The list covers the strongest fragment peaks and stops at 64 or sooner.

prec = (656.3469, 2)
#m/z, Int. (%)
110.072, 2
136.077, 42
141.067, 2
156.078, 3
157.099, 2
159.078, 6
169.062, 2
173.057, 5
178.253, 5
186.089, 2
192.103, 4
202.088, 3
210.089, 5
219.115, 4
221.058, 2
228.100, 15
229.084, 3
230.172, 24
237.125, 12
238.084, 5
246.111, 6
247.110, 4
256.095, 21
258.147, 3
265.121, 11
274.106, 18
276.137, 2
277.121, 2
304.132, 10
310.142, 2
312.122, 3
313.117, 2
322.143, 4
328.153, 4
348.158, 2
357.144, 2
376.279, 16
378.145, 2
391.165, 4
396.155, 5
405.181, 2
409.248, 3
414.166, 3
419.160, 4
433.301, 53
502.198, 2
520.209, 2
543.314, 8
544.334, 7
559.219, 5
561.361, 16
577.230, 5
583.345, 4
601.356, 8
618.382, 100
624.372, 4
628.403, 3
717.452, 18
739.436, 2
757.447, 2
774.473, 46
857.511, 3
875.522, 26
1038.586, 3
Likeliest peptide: DGTYTGVGQGK(+229.16) [0.99]
Modified residues: a TMT 6/10/11-plex tag on K11; Elemental formula: C53[13C]4H91N14[15N]O20; Error: +9.4 ppm; Protein match: Urocanate reductase (Dhaf_4309, B8FUP4); Protein positions: 514-524; Observed mass: 1310.679 Da; Residues the ladder does not order: D1-G2
Peaks accounted for:
618.38	y4
433.30	y2
774.47	y6
136.08	imm Y
875.52	y7
230.17	intact tag
256.10	b3-H2O
274.11	b3
717.45	y5
561.36	y3
376.28	y1
237.13	internal-TY-CO
265.12	internal-TY
304.13	internal-GTY-H2O
601.36	y4-NH3
544.33	y3-NH3
246.11	a3
159.08	internal-GT
173.06	b2
577.23	b6-H2O
322.14	internal-GTY
247.11	internal-TY-H2O
419.16	b4-H2O
1038.59	y8
258.15	internal-TGV
857.51	y7-H2O
186.09	internal-GQ
757.45	y6-NH3
141.07	internal-GT-H2O
157.10	internal-GV
520.21	b5-H2O

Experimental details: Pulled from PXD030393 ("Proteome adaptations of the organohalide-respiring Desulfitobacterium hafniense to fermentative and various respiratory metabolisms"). The sample material stems from Desulfitobacterium hafniense DCB-2. Sample details: strain: DCB-2; material: cells; extract: OFF-Gel peptide fraction; fraction: 05. The proteins underwent trypsin digestion. The mass spectrometer used was Orbitrap Fusion Lumos, with HCD as the fragmentation method.